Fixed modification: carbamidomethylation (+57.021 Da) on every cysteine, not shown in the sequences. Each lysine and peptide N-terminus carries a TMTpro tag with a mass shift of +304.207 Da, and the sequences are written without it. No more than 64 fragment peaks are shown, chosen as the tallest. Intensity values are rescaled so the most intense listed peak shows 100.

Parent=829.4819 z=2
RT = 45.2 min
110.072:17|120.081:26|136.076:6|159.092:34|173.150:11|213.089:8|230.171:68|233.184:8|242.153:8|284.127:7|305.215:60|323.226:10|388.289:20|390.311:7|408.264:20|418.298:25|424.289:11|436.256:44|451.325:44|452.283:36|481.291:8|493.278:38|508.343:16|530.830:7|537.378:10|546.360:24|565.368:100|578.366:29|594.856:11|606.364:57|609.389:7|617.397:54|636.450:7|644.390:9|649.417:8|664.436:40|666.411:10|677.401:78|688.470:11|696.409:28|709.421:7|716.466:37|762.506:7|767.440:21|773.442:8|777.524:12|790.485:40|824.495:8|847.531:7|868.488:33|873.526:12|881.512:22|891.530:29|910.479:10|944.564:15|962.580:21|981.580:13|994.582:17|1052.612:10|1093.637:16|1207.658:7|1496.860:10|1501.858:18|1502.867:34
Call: MGLALTAMNK
How sure: probable, 90%
Not ruled out: nothing close
Modified residues: only the fixed ones; Calculated mass: 1656.9552 Da; Matched intensity: 49%; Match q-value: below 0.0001; Organism: Mus musculus; Neutral mass: 1656.949 Da; Order not fixed by the main ion series: none
Interpreted peaks: 242.153 int. GLA; 305.215 whole tag; 408.264 a1; 436.256 b1; 451.325 y1; 493.278 b2; 565.368 y2; 578.366 a3; 606.364 b3; 677.401 b4; 696.409 y3; 767.440 y4; 790.485 b5; 868.488 y5; 873.526 b6-H2O; 891.530 b6; 944.564 b7-H2O; 962.580 b7; 981.580 y6; 1052.612 y7; 1207.658 b9
Likely co-fragmented peptide: FLVIGSAGTGK [z=2] - 508.343 y2; 609.389 y3; 664.436 b3; 666.411 y4; 777.524 b4

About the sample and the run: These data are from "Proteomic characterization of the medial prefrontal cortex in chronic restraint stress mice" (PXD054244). Species sampled: Mus musculus. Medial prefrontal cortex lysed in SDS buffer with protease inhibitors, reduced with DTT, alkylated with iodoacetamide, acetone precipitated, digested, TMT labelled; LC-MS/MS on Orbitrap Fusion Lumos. Sample details: material: medial prefrontal cortex. The digesting enzyme was trypsin. Instrument | Orbitrap Fusion Lumos.